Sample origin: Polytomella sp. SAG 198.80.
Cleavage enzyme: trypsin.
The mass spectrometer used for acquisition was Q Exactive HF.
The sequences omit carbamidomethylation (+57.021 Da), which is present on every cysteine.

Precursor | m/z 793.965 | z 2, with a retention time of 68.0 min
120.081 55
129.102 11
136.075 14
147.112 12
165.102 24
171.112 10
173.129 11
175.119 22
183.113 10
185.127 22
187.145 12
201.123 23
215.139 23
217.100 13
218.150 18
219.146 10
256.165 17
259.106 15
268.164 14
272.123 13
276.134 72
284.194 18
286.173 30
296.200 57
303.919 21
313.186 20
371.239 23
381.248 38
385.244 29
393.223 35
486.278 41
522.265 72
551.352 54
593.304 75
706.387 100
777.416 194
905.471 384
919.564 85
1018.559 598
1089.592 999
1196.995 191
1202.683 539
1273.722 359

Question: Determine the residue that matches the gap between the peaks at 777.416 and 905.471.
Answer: That is a gap of 128.055, so it matches glutamine (Q) (residue mass 128.059).

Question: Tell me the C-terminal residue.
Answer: R = arginine.

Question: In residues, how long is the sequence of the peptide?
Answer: The peptide has 15 residues.

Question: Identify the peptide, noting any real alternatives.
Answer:
1. VTLALALQALAEAFR (0.99)

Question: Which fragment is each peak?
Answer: y10 at 1089.592 | y9 at 1018.559 | y11 at 1202.683 | y8 at 905.471 | y12 at 1273.722 | y7 at 777.416 | y6 at 706.387 | y5 at 593.304 | y4 at 522.265 | b3-H2O at 296.200 | imm(F) at 120.081 | b6-H2O at 551.352 | y3 at 393.223 | TLA internal at 286.173 | b4 at 385.244 | TL internal at 215.139 | b2 at 201.123 | y1 at 175.119 | LA internal at 185.127 | ALQ internal at 313.186 | ALA internal at 256.165 | TLA-H2O internal at 268.164 | AEA internal at 272.123 | TL-CO internal at 187.145 | a2 at 173.129 | b2-H2O at 183.113

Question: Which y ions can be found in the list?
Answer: y1, y3, y4, y5, y6, y7, y8, y9, y10, y11 and y12.

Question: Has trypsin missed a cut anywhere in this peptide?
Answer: It has none.

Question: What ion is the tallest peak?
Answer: The peak at m/z 1089.592 is y10: the last 10 residues (ALQALAEAFR), charge 1+.